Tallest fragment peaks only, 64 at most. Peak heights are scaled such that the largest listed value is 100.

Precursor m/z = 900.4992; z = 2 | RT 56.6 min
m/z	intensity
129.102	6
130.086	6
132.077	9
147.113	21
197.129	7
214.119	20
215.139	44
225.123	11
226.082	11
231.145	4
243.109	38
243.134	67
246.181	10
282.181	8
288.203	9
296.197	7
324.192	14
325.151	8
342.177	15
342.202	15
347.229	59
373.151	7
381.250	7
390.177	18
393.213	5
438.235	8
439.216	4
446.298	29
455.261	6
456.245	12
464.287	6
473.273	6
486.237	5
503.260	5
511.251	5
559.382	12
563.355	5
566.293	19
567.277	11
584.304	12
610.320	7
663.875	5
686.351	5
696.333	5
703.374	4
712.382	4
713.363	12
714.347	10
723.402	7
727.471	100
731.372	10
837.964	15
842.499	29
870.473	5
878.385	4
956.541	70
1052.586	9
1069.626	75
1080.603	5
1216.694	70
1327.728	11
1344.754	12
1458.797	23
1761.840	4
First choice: ELVNQFLNDPALVTVK
Estimated confidence: 0.99
Calculated monoisotopic mass: 1798.9829 Da
Mass error: +0.5 ppm
Intensity explained: 85%
Cleavages seen: 13 of 15
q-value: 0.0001
From protein: RNA helicase CrhR (crhR, Q55804)
Observed mass: 1798.984 Da
Residues whose order the peaks leave open: E1-L2, P10-A11
Interpreted peaks: {"129.102": "y1-H2O", "130.086": "y1-NH3", "147.113": "y1", "214.119": "internal VN", "215.139": "a2", "225.123": "b2-H2O", "243.109": "internal NQ", "243.134": "b2", "246.181": "y2", "282.181": "internal PAL", "324.192": "b3-H2O", "342.177": "internal VNQ", "342.202": "b3", "347.229": "y3", "381.250": "internal PALV", "390.177": "internal NQF", "438.235": "b4-H2O", "439.216": "b4-NH3", "446.298": "y4", "455.261": "internal LVNQ", "456.245": "b4", "503.260": "internal NQFL", "559.382": "y5", "566.293": "b5-H2O", "567.277": "b5-NH3", "584.304": "b5", "663.875": "y12-H2O(2+)", "703.374": "a6", "713.363": "b6-H2O", "714.347": "b6-NH3", "727.471": "y7", "731.372": "b6", "842.499": "y8", "956.541": "y9", "1069.626": "y10", "1216.694": "y11", "1327.728": "y12-NH3", "1344.754": "y12", "1458.797": "y13"}

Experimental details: organism=Synechocystis sp. PCC 6803 substr. GT-I. Recorded for this sample: strain: PCC 6803 substrain GT-I; material: cells; medium: BG-11; setting: turbidostat photobioreactor, artificial day-night light regime, 7% CO2. Cleaved with trypsin. The mass spectrometer used was Q Exactive HF, with HCD as the fragmentation method.